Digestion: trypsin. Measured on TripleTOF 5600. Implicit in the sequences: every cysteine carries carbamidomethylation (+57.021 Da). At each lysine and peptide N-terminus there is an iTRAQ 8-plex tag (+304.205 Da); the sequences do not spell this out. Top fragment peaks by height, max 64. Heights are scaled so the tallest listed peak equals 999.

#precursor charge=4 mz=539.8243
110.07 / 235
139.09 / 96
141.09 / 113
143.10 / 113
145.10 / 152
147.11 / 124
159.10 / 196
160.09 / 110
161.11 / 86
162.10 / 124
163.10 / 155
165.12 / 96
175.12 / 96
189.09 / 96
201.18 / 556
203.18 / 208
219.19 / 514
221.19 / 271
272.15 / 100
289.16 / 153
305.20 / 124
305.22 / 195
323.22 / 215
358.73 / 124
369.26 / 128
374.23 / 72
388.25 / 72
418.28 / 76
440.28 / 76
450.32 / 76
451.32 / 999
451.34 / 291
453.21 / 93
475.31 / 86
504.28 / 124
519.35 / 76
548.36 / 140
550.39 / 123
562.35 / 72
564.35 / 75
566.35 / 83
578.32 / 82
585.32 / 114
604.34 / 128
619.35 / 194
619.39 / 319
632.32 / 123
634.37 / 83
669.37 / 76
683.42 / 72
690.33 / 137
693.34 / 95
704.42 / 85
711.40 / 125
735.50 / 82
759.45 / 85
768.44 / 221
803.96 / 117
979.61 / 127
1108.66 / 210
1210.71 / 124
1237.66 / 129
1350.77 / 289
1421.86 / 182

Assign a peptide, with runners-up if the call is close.
KNQEEIANAVK
Est. probability: 99%
Runners-up: none

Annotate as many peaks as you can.
b1^2 369.26
y1 451.32
y2 550.39
b5^2 619.35
b8^2 768.44
b9^2 803.96
b3 979.61
b4 1108.66
b6 1350.77